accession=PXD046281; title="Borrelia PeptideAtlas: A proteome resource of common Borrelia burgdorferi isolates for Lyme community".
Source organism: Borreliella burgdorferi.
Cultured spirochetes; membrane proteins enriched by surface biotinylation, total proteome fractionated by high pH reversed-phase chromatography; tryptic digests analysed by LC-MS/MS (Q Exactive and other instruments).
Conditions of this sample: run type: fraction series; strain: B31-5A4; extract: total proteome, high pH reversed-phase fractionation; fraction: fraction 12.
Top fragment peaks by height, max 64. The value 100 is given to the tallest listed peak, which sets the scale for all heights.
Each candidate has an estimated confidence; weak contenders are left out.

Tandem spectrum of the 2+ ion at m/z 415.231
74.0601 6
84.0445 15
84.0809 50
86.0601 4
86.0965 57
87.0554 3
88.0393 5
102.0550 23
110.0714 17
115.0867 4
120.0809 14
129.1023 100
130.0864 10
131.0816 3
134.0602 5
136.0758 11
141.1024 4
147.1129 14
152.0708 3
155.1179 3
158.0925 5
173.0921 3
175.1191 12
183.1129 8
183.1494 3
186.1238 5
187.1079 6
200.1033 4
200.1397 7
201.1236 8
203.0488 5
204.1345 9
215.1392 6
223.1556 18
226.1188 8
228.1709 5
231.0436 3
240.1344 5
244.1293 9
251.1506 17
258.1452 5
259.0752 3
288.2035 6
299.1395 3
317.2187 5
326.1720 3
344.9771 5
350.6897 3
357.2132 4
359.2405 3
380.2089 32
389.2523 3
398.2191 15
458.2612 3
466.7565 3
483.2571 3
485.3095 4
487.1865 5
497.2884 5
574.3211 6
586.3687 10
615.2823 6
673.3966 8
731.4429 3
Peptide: [Acetyl]-NSNALIR 99%
Modified residues: acetylation on the N-terminus
Formula: C34H60N12O12
Matched intensity: 16%
Bond coverage: 4 of 6
Identified fragments: [(175.1191, "y1"), (288.2035, "y2"), (586.3687, "y5"), (673.3966, "y6"), (158.0925, "y1-NH3"), (86.0965, "imm. L/I"), (87.0554, "imm. N")]